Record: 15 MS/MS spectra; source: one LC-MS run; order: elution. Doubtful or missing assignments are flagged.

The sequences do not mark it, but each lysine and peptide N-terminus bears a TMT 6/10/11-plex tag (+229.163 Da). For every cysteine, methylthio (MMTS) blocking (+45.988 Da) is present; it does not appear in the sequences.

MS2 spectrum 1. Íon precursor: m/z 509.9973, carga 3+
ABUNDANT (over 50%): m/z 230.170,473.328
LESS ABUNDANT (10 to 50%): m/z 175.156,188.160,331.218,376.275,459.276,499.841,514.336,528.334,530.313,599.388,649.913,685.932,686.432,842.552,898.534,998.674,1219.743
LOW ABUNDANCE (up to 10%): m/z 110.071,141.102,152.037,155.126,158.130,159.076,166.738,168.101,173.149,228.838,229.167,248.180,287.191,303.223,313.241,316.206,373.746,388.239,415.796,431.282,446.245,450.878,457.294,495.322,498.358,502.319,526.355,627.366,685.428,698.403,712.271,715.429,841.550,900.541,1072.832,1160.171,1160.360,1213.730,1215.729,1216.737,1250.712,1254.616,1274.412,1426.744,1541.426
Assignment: TGAAPAKPK, probability 99%
Modified residues: only the fixed ones; Formula: C61[13C]12H125N14[15N]3O17; Intensity explained: 50%; Residues the ladder does not order: none
Peaks accounted for: intact tag (230.17), a1 (303.22), b1 (331.22), y1 (376.28), b2 (388.24), y3++ (415.80), a3 (431.28), b3 (459.28), y2 (473.33), y5++ (499.84), a4 (502.32), int. PAK (526.36), b7++ (528.33), b4 (530.31), y8++ (599.39), b5 (627.37), b6 (698.40), y5 (998.67)

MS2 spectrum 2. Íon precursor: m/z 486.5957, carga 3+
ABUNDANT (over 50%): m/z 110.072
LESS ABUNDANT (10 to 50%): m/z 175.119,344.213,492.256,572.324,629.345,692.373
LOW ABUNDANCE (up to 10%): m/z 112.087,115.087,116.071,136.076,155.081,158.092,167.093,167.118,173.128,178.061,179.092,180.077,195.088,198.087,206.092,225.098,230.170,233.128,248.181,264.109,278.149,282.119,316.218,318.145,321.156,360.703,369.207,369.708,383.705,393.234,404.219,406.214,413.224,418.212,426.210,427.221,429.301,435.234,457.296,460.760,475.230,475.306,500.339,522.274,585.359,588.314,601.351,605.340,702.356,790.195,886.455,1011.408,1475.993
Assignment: NLN[+0.9840]GHSIGPYR, probability 99%
Modified residues: deamidation on N3; Formula: C61[13C]4H101N18[15N]O19; Intensity explained: 84%; Residues the ladder does not order: P9-Y10
Peaks accounted for: immonium H (110.07), immonium R-NH3 (112.09), immonium Y (136.08), int. GP (155.08), y1-NH3 (158.09), int. GH-CO (167.09), y1 (175.12), int. GH (195.09), int. HS (225.10), intact tag (230.17), int. GHS-H2O (264.11), int. GHS (282.12), a1 (316.22), int. GPY (318.15), y2-NH3 (321.16), b1 (344.21), b5++ (383.71), y7-H2O++ (406.21), y3-NH3 (418.21), b6++ (427.22), a2 (429.30), y3 (435.23), b2 (457.30), y4-NH3 (475.23), y4 (492.26), b3 (572.32), y5-NH3 (588.31), a4 (601.35), y5 (605.34), b4 (629.35), y6 (692.37), y8 (886.46)

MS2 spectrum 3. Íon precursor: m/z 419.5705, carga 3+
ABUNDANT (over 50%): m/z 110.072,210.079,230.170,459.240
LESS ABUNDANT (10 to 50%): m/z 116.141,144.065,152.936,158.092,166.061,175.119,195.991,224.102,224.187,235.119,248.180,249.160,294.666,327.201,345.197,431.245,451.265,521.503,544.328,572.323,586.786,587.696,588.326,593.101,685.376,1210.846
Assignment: N[+0.9840]GGIPHYLR, probability 99%
Modified residues: deamidation on N1; Formula: C54[13C]4H90N15[15N]O15; Intensity explained: 69%; Residues the ladder does not order: Y7-L8
Peaks accounted for: immonium H (110.07), y1-NH3 (158.09), y1 (175.12), intact tag (230.17), int. PH (235.12), y4++ (294.67), b1 (345.20), a3 (431.25), y3 (451.27), b3 (459.24), a4 (544.33), b4 (572.32), y4 (588.33), y5 (685.38)

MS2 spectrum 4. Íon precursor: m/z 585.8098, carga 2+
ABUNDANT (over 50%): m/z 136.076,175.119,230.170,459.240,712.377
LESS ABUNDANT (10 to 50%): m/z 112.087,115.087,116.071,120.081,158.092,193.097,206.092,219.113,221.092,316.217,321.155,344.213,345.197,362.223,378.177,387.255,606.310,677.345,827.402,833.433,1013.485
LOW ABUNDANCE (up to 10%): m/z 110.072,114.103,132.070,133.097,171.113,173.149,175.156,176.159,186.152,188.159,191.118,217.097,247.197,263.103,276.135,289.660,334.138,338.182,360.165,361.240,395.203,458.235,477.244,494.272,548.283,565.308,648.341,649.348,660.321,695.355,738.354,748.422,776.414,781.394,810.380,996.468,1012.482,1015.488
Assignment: NN[+0.9840]FAVGYR, probability 99%
Modified residues: deamidation on N2; Formula: C50[13C]4H80N13[15N]O15; Intensity explained: 76%; Residues the ladder does not order: none
Peaks accounted for: immonium R-NH3 (112.09), immonium F (120.08), immonium Y (136.08), y1-NH3 (158.09), int. AV (171.11), y1 (175.12), int. FA-CO (191.12), int. GY-CO (193.10), int. FA (219.11), int. GY (221.09), intact tag (230.17), int. N[+0.9840]F (263.10), a1 (316.22), y2-NH3 (321.16), int. N[+0.9840]FA (334.14), y2 (338.18), b1 (344.21), y3-NH3 (378.18), y3 (395.20), b2 (459.24), y4-NH3 (477.24), y4 (494.27), y5-NH3 (548.28), y5 (565.31), b3 (606.31), a4 (649.35), b4-NH3 (660.32), b4 (677.35), y6-NH3 (695.36), y6 (712.38), a5 (748.42), b5 (776.41), y7-NH3 (810.38), y7 (827.40), b6 (833.43)

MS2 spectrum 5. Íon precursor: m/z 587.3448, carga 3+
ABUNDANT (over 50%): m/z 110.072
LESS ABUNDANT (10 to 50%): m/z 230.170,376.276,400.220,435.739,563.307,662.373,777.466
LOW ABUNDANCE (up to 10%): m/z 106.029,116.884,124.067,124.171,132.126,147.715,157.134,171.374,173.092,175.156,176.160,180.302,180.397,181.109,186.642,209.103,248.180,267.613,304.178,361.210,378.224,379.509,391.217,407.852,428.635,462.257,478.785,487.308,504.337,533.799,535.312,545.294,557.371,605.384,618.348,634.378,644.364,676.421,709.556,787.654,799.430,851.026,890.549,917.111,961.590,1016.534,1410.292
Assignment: MTTVHAITATQK, probability 99%
Modified residues: only the fixed ones; Formula: C71[13C]8H136N18[15N]2O22S; Intensity explained: 86%; Residues the ladder does not order: none
Peaks accounted for: immonium H (110.07), int. TA (173.09), int. HA-CO (181.11), int. HA (209.10), intact tag (230.17), b1 (361.21), y1 (376.28), b5-H2O++ (391.22), b5++ (400.22), b6++ (435.74), b2 (462.26), y2-NH3 (487.31), y2 (504.34), b8-H2O++ (533.80), a3 (535.31), b3-H2O (545.29), b3 (563.31), y3 (605.38), a4 (634.38), b4-H2O (644.36), b4 (662.37), y4 (676.42), y5 (777.47), b5 (799.43), y6 (890.55), y7 (961.59)

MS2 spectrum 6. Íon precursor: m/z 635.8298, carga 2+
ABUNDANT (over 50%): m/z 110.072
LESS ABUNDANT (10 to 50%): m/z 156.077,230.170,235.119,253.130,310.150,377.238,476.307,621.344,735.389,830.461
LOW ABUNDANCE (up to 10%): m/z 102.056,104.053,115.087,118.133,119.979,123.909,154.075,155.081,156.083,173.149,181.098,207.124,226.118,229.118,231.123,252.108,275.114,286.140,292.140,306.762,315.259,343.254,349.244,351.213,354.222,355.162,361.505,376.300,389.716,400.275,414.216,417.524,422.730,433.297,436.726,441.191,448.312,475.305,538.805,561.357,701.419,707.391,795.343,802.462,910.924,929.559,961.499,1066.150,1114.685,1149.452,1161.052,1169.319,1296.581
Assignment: FVPQEMGPH, probability 99%
Modified residues: only the fixed ones; Formula: C55[13C]4H88N13[15N]O15S; Intensity explained: 69%; Residues the ladder does not order: P3-Q4
Peaks accounted for: immonium E (102.06), immonium M (104.05), immonium H (110.07), int. GP (155.08), y1 (156.08), int. PQ (226.12), intact tag (230.17), y2-H2O (235.12), y2 (253.13), y3-H2O (292.14), y3 (310.15), a1 (349.24), int. PQE (355.16), b1 (377.24), y4 (441.19), a2 (448.31), b2 (476.31), b4 (701.42), y7 (795.34), a5 (802.46), b5 (830.46), b6 (961.50)

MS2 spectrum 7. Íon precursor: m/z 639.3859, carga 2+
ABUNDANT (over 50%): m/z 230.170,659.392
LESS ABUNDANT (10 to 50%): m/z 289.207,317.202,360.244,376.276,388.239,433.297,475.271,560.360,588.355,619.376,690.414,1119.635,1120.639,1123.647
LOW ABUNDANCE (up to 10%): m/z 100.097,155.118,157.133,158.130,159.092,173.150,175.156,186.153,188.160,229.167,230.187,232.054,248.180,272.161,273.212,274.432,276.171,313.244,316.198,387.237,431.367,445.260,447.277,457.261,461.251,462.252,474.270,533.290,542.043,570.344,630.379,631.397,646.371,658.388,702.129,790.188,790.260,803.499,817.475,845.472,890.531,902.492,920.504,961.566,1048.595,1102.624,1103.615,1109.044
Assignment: SASLAWGK, probability 99%
Modified residues: only the fixed ones; Formula: C53[13C]8H98N12[15N]2O15; Intensity explained: 77%; Residues the ladder does not order: none
Peaks accounted for: immonium W (159.09), intact tag (230.17), int. ASL (272.16), a1 (289.21), b1 (317.20), a2 (360.24), y1 (376.28), b2 (388.24), y2 (433.30), a3 (447.28), b3-H2O (457.26), b3 (475.27), a4 (560.36), b4-H2O (570.34), b4 (588.36), y3 (619.38), p-H2O++ (630.38), a5 (631.40), b5 (659.39), y4 (690.41), y5 (803.50), a6 (817.48), b6 (845.47), y6 (890.53), b7 (902.49), y7 (961.57)

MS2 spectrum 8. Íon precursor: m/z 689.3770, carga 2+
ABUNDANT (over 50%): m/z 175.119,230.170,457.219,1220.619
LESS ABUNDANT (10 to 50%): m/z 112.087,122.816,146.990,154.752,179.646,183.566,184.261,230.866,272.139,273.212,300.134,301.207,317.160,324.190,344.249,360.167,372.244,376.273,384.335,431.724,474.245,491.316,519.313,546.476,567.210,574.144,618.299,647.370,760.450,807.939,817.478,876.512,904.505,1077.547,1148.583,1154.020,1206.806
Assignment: AAFQLGSPW[+15.9949]R, probability 65%; else AAFQLGSP[+15.9949]WR, probability 10%
Localization is not certain.
Peaks accounted for (top candidate): immonium R-NH3 (112.09), y1 (175.12), intact tag (230.17), int. PW[+15.9949]-CO (272.14), a1 (273.21), int. PW[+15.9949] (300.13), b1 (301.21), a2 (344.25), y2-NH3 (360.17), b2 (372.24), y3-NH3 (457.22), y3 (474.25), a3 (491.32), b3 (519.31), y5 (618.30), b4 (647.37), b5 (760.45), b6 (817.48), a7 (876.51), b7 (904.51), y9 (1077.55)

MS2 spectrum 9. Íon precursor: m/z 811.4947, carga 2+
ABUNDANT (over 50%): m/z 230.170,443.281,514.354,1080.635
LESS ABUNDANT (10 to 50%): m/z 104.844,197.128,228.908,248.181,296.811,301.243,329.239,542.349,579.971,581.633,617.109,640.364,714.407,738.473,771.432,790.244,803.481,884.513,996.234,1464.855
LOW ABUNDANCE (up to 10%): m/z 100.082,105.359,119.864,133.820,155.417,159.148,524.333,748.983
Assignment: VNVPVIGGH[+15.9949]AGK, probability 70%
Peaks accounted for: int. VP (197.13), intact tag (230.17), a1 (301.24), b1 (329.24), b2 (443.28), a3 (514.35), b3 (542.35), y4-NH3 (640.36), y5 (714.41), b5 (738.47), y6 (771.43), y7 (884.51), y9 (1080.64)

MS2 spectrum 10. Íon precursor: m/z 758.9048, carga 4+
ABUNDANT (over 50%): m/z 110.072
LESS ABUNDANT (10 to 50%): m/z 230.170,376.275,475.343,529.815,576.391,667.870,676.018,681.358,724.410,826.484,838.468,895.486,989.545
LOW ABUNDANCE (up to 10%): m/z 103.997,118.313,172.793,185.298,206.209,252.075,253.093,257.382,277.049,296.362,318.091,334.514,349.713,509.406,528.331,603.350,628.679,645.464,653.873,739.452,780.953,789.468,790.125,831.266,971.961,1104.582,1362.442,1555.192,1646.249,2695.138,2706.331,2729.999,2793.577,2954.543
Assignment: GEAVKDFEIIDNHDYSYTVK picked at isotope +2, probability 55%; else GEAVKDFEIIDN[+0.9840]HDYSYTVK picked at isotope +1, probability 35%
Deamidation and a 13C precursor both add about 1 Da.
Peaks accounted for (top candidate): immonium H (110.07), intact tag (230.17), int. HD (253.09), y1 (376.28), y2 (475.34), b6++ (529.82), y3 (576.39), b7++ (603.35), b8++ (667.87), b14+++ (681.36), b9++ (724.41), y4 (739.45), b10++ (780.95), y5 (826.48), b11++ (838.47), b12++ (895.49), y6 (989.55), y7 (1104.58)

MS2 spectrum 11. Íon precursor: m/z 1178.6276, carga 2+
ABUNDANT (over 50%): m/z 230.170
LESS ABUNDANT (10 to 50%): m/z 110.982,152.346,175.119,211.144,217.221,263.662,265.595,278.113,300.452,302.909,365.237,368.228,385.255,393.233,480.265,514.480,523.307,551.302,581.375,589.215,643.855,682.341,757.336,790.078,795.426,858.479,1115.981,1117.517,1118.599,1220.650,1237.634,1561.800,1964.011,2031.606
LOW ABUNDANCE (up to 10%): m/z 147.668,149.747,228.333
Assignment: YSAMINQVTPYNYPVPLR picked at isotope +1, probability 98%
Modified residues: only the fixed ones; Formula: C106[13C]4H168N25[15N]O29S; Intensity explained: 64%; Residues the ladder does not order: N6-T9, P10-Y11, N12-Y13, P14-V15, P16-L17
Peaks accounted for: y1 (175.12), int. PL (211.14), intact tag (230.17), int. YN (278.11), a1 (365.24), y3-NH3 (368.23), y3 (385.26), b1 (393.23), b2 (480.27), a3 (523.31), b3 (551.30), y5 (581.38), b4 (682.34), b5 (795.43), y7 (858.48), y9 (1118.60), b9 (1237.63)

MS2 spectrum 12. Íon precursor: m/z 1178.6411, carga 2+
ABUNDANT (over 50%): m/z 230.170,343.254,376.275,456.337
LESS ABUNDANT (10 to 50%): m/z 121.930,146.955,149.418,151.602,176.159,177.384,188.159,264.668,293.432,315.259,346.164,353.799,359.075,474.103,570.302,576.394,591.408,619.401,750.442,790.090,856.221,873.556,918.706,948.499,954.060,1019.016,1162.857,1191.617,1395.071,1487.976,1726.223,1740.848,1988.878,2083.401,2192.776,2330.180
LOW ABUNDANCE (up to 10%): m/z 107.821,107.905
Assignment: ILYMM[+15.9949]DEINNPSLTVK picked at isotope +1, probability 85%
Modified residues: oxidation on M5; Formula: C99[13C]8H177N21[15N]2O31S2; Intensity explained: 55%; Residues the ladder does not order: M5-N10, P11-L13, T14-V15
Peaks accounted for: intact tag (230.17), a1 (315.26), b1 (343.25), y1 (376.28), b2 (456.34), y3 (576.39), a3 (591.41), b3 (619.40), b4 (750.44), y6 (873.56), b6-CH4SO (948.50)

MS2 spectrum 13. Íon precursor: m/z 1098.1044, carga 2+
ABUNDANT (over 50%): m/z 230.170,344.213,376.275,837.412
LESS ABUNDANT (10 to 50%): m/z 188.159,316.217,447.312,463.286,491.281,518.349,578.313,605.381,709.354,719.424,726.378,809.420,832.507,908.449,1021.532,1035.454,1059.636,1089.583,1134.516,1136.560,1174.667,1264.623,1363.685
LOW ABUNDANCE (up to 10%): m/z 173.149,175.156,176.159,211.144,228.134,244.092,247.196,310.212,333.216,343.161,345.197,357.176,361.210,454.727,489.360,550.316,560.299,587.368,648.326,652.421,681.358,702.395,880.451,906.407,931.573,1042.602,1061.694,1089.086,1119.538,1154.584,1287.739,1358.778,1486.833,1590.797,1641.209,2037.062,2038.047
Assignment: MASEEEEVPLVVYLK picked at isotope +1, probability 70%
Peaks accounted for: intact tag (230.17), a1 (333.22), b1 (361.21), y1 (376.28), y2 (489.36), a3 (491.28), b4 (648.33), y3 (652.42), b6 (906.41), b7 (1035.45), p-NH3++ (1089.09), p-NH3++ M+1 (1089.58), b8 (1134.52)

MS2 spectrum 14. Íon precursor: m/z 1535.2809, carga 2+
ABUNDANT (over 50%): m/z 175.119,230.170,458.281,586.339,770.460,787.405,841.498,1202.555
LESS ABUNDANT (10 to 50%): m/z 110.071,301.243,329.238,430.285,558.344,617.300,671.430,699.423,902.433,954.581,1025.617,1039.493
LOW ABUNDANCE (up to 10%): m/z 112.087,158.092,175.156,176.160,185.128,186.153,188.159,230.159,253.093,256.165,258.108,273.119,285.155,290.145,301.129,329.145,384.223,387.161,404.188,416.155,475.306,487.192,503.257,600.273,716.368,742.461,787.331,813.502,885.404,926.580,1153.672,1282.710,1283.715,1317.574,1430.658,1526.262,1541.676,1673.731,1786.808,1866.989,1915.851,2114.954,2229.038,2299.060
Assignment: VEQIAAIAQELNELDYHDAVNVNDR picked at isotope +1, probability 99%
Modified residues: only the fixed ones; Formula: C129[13C]4H211N36[15N]O46; Intensity explained: 95%; Residues the ladder does not order: N12-E13
Peaks accounted for: immonium H (110.07), immonium R-NH3 (112.09), y1-NH3 (158.09), y1 (175.12), int. IA (185.13), intact tag (230.17), int. HD (253.09), int. IAA (256.17), int. EQ (258.11), y2-NH3 (273.12), int. AVN (285.16), y2 (290.15), int. YH (301.13), a1 (301.24), int. AQE (329.15), b1 (329.24), int. QIAA (384.22), y3-NH3 (387.16), y3 (404.19), int. DYH (416.16), a2 (430.29), b2 (458.28), int. YHDA (487.19), y4 (503.26), a3 (558.34), b3 (586.34), y5-NH3 (600.27), y5 (617.30), a4 (671.43), b4 (699.42), y6 (716.37), a5 (742.46), b5 (770.46), y7 (787.41), a6 (813.50), b6 (841.50), y8-NH3 (885.40), y8 (902.43), a7 (926.58), b7 (954.58), b8 (1025.62), y9 (1039.49), b9 (1153.67), y10 (1202.56), b10 (1282.71), b10 M+1 (1283.72), y11 (1317.57), y12 (1430.66), p-NH3++ (1526.26), y14 (1673.73), b15 (1866.99), y18 (2114.95)

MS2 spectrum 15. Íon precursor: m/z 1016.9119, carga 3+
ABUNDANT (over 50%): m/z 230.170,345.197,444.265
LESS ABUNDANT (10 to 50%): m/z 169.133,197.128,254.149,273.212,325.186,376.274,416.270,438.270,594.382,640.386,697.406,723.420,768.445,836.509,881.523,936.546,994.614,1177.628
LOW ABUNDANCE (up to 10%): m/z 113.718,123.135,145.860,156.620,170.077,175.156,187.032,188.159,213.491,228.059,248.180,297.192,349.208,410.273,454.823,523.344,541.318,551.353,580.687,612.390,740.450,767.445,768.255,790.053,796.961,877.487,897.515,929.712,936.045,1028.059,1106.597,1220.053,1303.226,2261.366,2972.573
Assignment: DVPVGAIICITVGKPEDIEAFK picked at isotope +1, probability 99%
Modified residues: only the fixed ones; Formula: C130[13C]12H234N27[15N]3O38S2; Intensity explained: 78%; Residues the ladder does not order: C9-K14, P15-D17
Peaks accounted for: int. VP-CO (169.13), int. VP (197.13), intact tag (230.17), int. PVG (254.15), int. PVGA (325.19), b1 (345.20), y1 (376.27), a2 (416.27), int. PVGAI (438.27), b2 (444.27), y2 (523.34), b3 (541.32), int. PVGAII (551.35), y3 (594.38), a4 (612.39), b4 (640.39), b5 (697.41), y4 (723.42), a6 (740.45), b6 (768.45), y5 (836.51), b7 (881.52), b14++ (936.05), b14++ M+1 (936.55), b8 (994.61), b17++ (1106.60), y8 (1177.63)

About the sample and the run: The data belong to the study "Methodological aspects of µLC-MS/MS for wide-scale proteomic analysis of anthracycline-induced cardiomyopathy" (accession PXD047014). Derived from Oryctolagus cuniculus. Digestion: trypsin. Instrument: Q Exactive; fragmentation: HCD.